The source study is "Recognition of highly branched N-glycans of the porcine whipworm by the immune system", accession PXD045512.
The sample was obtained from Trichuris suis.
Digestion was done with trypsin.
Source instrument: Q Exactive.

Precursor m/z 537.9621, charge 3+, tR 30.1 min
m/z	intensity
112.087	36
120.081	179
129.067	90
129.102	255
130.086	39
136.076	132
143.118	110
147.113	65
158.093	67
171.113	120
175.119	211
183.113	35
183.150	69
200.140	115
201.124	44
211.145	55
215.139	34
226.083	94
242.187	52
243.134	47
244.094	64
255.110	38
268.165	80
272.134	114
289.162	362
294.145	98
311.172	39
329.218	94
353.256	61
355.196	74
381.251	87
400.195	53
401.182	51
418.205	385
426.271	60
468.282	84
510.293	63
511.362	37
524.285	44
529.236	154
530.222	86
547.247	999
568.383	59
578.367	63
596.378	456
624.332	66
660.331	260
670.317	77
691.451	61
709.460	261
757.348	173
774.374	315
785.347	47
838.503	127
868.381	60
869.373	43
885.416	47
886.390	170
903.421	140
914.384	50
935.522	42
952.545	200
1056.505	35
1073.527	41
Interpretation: KLSPLGLENIEENR (99%)
Elemental formula: C69H118N20O24; Monoisotopic mass: 1610.8628 Da; Precursor error: +1.0 ppm; Cleavages seen: 12 of 13; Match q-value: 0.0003; From protein: Fructose-bisphosphate aldolase (M513_00518, A0A085MNM9); Residues: 73-86; Taxon: Trichuris suis; Order not fixed by the main ion series: K1-L2
Ions assigned: y1 = 175.119 | y2 = 289.162 | y3 = 418.205 | y4 = 547.247 | y5 = 660.331 | y6 = 774.374 | y7 = 903.421 | y9 = 1073.527 | b2 = 242.187 | b3 = 329.218 | b4 = 426.271 | b6 = 596.378 | b7 = 709.460 | b8 = 838.503 | b9 = 952.545 | y1-NH3 = 158.093 | y2-NH3 = 272.134 | y3-H2O = 400.195 | y3-NH3 = 401.182 | y4-H2O = 529.236 | y4-NH3 = 530.222 | y6-NH3 = 757.348 | y7-NH3 = 886.390 | y9-NH3 = 1056.505 | b6-H2O = 578.367 | b7-H2O = 691.451 | b9-NH3 = 935.522 | a6 = 568.383 | internal-LG-CO = 143.118 | internal-LG = 171.113 | internal-LS-H2O = 183.113 | internal-PL-CO = 183.150 | internal-LS = 201.124 | internal-PL = 211.145 | internal-LE-CO = 215.139 | internal-EN-H2O = 226.083 | internal-LE = 243.134 | internal-EN = 244.094 | internal-PLG = 268.165 | internal-SPLG = 355.196 | internal-PLGL = 381.251 | internal-PLGLE = 510.293 | internal-PLGLEN = 624.332 | imm. R-NH3 = 112.087